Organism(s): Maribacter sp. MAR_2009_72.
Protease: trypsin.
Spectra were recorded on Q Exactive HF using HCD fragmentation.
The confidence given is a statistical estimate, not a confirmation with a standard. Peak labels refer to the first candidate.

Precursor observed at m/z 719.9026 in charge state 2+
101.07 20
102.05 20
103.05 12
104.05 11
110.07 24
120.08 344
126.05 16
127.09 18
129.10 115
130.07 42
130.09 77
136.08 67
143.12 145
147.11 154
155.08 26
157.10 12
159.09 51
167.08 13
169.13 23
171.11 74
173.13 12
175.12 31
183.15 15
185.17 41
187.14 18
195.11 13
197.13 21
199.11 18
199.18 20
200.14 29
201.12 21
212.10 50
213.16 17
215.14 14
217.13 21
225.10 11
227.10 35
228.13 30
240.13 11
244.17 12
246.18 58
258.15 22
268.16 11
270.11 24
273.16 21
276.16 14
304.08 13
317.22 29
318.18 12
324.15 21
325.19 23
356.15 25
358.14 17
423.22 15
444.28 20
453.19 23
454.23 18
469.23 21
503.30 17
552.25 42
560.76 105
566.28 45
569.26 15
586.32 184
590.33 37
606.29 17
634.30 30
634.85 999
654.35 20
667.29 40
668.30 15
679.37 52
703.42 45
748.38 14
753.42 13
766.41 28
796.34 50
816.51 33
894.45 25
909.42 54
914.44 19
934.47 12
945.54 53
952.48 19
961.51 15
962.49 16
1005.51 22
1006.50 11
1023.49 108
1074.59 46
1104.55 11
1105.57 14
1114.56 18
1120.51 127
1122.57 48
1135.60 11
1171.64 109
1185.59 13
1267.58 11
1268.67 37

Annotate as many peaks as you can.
{"y1": 147.11, "y2": 246.18, "y3": 317.22, "y4": 503.30, "y5": 590.33, "y6": 703.42, "y7": 816.51, "y8": 945.54, "y9": 1074.59, "y10": 1171.64, "y10 2+": 586.32, "y11 2+": 634.85, "b2": 171.11, "b3": 268.16, "y1-H2O": 129.10, "y1-NH3": 130.09, "a2": 143.12, "internal-IS-CO": 173.13, "internal-PP": 195.11, "internal-PE-CO": 199.11, "internal-IS": 201.12, "internal-PE": 227.10, "internal-PPE": 324.15, "internal-PEE": 356.15, "internal-PEEI": 469.23, "internal-PPEEI": 566.28, "internal-PPEEII": 679.37, "imm E": 102.05, "imm W": 159.09}

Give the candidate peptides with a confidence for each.
GIPPEEIISWAVK
Probability: 0.99
Alternatives: none